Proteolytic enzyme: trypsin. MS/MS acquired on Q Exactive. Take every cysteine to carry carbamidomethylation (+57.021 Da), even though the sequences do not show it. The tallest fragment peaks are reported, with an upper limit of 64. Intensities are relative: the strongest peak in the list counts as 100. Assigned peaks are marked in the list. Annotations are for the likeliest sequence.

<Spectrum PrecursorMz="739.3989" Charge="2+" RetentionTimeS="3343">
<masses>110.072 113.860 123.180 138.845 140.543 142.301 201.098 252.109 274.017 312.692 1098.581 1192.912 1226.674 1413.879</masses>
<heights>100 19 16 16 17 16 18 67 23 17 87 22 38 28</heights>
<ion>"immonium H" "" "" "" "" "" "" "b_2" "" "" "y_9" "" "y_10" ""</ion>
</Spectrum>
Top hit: HNKTQTILFYGR
Estimated confidence: 0.60
Neutral mass: 1476.783 Da